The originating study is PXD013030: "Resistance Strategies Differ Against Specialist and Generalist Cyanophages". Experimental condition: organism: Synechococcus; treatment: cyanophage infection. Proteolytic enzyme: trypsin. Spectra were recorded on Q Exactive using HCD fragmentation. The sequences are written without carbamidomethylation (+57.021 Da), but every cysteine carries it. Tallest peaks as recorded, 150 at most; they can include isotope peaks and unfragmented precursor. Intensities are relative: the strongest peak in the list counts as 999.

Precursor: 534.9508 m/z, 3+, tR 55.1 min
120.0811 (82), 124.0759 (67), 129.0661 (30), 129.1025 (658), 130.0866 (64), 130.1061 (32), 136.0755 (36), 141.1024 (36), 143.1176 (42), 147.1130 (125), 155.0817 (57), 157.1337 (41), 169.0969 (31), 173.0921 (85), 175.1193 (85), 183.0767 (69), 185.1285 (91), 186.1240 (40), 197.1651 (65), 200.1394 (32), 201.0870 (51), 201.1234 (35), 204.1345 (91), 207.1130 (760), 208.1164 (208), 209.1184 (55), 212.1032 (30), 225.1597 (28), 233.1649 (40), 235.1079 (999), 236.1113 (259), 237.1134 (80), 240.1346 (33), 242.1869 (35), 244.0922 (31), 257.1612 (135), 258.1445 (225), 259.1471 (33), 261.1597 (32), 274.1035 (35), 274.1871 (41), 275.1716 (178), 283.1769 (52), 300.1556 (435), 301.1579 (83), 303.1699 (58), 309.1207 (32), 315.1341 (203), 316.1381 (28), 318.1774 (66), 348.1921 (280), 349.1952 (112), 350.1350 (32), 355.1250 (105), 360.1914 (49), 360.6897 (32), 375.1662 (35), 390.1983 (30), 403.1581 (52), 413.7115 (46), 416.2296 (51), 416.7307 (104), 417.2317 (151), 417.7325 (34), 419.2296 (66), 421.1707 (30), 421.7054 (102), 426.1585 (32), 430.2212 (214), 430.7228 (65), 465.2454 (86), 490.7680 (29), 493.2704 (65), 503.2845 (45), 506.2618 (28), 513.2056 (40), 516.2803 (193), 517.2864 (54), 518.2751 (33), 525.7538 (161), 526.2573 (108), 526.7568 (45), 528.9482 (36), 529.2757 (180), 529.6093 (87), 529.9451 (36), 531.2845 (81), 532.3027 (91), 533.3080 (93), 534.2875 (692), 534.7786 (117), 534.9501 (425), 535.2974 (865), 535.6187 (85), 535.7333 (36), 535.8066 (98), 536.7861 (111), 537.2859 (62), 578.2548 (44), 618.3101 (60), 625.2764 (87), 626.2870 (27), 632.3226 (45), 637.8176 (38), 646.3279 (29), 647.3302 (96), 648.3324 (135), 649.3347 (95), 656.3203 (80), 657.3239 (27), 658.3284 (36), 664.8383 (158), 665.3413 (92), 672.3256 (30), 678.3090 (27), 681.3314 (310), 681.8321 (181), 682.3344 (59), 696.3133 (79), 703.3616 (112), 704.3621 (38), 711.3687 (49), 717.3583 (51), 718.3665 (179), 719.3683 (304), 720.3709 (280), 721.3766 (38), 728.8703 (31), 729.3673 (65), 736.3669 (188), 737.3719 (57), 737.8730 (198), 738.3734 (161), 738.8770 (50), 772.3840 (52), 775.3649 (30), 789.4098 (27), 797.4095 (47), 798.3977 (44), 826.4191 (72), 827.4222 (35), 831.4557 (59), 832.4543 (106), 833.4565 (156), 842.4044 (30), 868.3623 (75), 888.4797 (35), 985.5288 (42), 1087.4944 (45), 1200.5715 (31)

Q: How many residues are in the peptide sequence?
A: Residues: 15.

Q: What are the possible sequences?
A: KLSSDSPGKAELDQK 0.99

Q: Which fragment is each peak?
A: 147.1130 y1, 275.1716 y2, 390.1983 y3, 503.2845 y4, 632.3226 y5, 703.3616 y6, 831.4557 y7, 416.2296 y7^2+, 888.4797 y8, 985.5288 y9, 493.2704 y9^2+, 536.7861 y10^2+, 637.8176 y12^2+, 681.3314 y13^2+, 737.8730 y14^2+, 242.1869 b2, 618.3101 b6, 772.3840 b8, 664.8383 b13^2+, 728.8703 b14^2+, 129.1025 y1-H2O, 130.0866 y1-NH3, 257.1612 y2-H2O, 258.1445 y2-NH3, 672.3256 y13-H2O^2+, 729.3673 y14-NH3^2+, 225.1597 b2-NH3, 656.3203 b13-NH3^2+, 528.9482 prec-H2O^3+, 529.2757 prec-NH3^3+, 534.9501 prec^3+, 283.1769 int. PGK, 130.1061 y1-H2O isotope, 259.1471 y2-NH3 isotope, 529.6093 prec-NH3^3+ isotope, 529.9451 prec-NH3^3+ 2nd isotope, 537.2859 y10^2+ isotope, 665.3413 b13^2+ isotope, 681.8321 y13^2+ isotope, 682.3344 y13^2+ 2nd isotope, 704.3621 y6 isotope, 738.3734 y14^2+ isotope, 738.8770 y14^2+ 2nd isotope

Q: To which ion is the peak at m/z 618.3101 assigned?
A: At m/z 618.3101 the ion is b6, which denotes the first 6 residues (KLSSDS), charge 1+.